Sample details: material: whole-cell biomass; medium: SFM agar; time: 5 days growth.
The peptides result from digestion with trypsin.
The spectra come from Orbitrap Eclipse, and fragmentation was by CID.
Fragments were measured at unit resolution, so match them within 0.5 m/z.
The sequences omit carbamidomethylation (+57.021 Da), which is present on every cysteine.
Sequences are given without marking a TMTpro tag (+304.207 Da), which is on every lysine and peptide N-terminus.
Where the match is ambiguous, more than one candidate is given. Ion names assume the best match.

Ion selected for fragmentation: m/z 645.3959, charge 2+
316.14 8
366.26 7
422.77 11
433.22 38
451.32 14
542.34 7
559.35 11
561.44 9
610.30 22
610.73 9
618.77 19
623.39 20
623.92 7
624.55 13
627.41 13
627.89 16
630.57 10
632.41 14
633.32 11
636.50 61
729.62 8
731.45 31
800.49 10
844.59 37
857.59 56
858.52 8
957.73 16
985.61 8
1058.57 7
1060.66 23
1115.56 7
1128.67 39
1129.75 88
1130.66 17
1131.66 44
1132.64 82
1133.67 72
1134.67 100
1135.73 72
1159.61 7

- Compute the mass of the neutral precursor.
  From (m/z − 1.00728) × 2 we get 1288.777 Da.

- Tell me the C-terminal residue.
  R, that is, arginine.

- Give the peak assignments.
  y5	559.35
y7 +AV	729.62
y8 +A	800.49
y9 +G	857.59
b1 +Q	433.22
b3 +GA	561.44
b4 +A	632.41
b5 +V	731.45
b6 +L	844.59
b7 +L	957.73
b8 +T	1058.57
b9 +G	1115.56
y3-17	316.14
y5-17	542.34
precursor-18(2+)	636.50
y9+i	858.52

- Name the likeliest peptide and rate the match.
  QGAAVLLTGR
Probability: 0.99

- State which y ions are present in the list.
  y5, y7, y8 and y9.

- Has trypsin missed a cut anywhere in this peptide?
  Missed cleavages: none.

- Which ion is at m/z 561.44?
  You are looking at b3 at m/z 561.44, which corresponds to the first 3 residues (QGA), charge 1+.

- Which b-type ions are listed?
  b1, b3, b4, b5, b6, b7, b8 and b9.